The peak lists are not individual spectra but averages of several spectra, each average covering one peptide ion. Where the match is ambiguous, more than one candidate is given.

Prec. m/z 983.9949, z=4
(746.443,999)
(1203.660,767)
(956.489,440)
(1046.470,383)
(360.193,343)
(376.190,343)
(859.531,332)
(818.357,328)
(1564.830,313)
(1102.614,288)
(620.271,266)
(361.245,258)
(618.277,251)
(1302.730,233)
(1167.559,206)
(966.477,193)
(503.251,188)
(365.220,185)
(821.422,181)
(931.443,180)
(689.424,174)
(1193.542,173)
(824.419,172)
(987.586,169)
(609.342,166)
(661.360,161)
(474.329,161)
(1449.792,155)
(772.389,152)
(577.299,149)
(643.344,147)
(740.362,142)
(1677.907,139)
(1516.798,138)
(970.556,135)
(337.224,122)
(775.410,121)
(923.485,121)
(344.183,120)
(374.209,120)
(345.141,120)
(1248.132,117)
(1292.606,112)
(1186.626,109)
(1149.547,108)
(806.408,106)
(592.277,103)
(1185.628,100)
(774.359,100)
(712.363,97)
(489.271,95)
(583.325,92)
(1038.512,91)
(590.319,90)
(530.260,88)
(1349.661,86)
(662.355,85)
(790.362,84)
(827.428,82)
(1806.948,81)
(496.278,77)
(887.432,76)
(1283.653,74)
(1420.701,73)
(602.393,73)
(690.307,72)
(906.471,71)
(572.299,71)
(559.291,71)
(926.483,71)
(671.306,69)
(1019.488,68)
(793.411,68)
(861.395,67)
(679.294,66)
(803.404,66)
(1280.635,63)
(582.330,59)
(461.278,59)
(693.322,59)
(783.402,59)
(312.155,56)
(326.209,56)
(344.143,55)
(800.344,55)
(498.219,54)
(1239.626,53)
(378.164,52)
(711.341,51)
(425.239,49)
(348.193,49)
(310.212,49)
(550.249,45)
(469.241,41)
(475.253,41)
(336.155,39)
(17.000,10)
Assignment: FDLLTAYVDELSAPYLEDAEIDFVTDQLGSQLTLK
Confidence: 99%
PTMs: none
Molecular formula: C179H274N38O61
Intensity explained: 55%
Protein: Fe/S biogenesis protein NfuA (nfuA, P63020)
Matched peaks:
- 361.245: y3
- 474.329: y4
- 602.393: y5
- 689.424: y6
- 746.443: y7
- 859.531: y8
- 987.586: y9
- 1102.614: y10
- 1203.660: y11
- 1302.730: y12
- 1449.792: y13
- 1564.830: y14
- 1677.907: y15
- 1806.948: y16
- 1248.132: y22^2
- 1283.653: y23^2
- 376.190: b3
- 489.271: b4
- 590.319: b5
- 661.360: b6
- 824.419: b7
- 923.485: b8
- 1038.512: b9
- 1167.559: b10
- 1280.635: b11
- 970.556: y9-NH3
- 1186.626: y11-NH3
- 1239.626: y22-NH3^2
- 643.344: b6-H2O
- 806.408: b7-H2O
- 1149.547: b10-H2O
- 1349.661: b12-H2O
- 1420.701: b13-H2O
- 348.193: a3
- 461.278: a4
- 336.155: internal TAY
- 344.143: internal VDE
- 345.141: internal TDQ
- 374.209: internal PYL
- 378.164: internal YVD
- 475.253: internal IDFV
- 503.251: internal PYLE
- 618.277: internal PYLED
- 662.355: b6 iso1

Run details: Source organism: Escherichia coli. Fragmentation mode: HCD.